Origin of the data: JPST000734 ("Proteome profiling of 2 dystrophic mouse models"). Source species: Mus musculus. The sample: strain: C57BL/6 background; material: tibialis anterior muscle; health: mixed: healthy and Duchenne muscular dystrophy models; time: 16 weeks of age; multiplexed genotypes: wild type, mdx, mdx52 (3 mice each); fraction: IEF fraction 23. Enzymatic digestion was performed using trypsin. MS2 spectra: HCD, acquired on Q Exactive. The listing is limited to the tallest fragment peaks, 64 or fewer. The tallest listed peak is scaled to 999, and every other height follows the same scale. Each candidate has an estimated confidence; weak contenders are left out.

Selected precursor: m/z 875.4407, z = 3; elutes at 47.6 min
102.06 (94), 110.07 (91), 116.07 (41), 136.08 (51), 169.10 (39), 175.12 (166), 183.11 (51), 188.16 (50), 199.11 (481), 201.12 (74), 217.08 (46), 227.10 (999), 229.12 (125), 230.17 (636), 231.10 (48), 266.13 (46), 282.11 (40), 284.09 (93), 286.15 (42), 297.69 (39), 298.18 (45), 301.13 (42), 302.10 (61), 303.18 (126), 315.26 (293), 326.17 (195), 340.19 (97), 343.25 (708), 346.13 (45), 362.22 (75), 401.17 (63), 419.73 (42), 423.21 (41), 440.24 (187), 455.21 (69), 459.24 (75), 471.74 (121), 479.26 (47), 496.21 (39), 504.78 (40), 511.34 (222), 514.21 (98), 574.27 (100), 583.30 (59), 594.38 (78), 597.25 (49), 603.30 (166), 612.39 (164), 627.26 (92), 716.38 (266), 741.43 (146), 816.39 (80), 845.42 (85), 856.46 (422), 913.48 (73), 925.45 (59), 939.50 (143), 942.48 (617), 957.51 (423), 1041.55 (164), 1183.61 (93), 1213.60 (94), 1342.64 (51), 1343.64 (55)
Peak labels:
imm. E: 102.06
imm. H: 110.07
imm. Y: 136.08
PA internal: 169.10
y_1: 175.12
TP internal: 199.11
EV-CO internal: 201.12
DT internal: 217.08
PE internal: 227.10
EV internal: 229.12
cleaved tag: 230.17
TE internal: 231.10
HQ internal: 266.13
EGD-H2O internal: 284.09
y_2-NH3: 286.15
YH internal: 301.13
EGD internal: 302.10
y_2: 303.18
a_1: 315.26
PEV internal: 326.17
PEL internal: 340.19
b_1: 343.25
TED internal: 346.13
VEGD internal: 401.17
y_3: 440.24
PEVE internal: 455.21
y_7 2+: 471.74
b_3: 511.34
PATED internal: 514.21
b_4-H2O: 594.38
y_4: 603.30
b_4: 612.39
PEVEGD internal: 627.26
y_5: 716.38
b_5: 741.43
y_6: 845.42
b_6: 856.46
y_7-NH3: 925.45
b_7-H2O: 939.50
y_7: 942.48
b_7: 957.51
y_8: 1041.55
b_9: 1183.61
y_10: 1213.60
y_11: 1342.64
y_11 isotope: 1343.64
Leading candidate: [TMT6plex]-IPATEDTPEVEGDVPELYHQR
Probability correct: 0.99
Theoretical neutral mass: 2623.2969 Da | Precursor error: +1.3 ppm | Explained intensity: 90% | Cleavages seen: 17 of 20 | Organism: Mus musculus | Neutral mass: 2623.300 Da | Residues the ladder does not order: P2-A3, P8-E9, G12-D13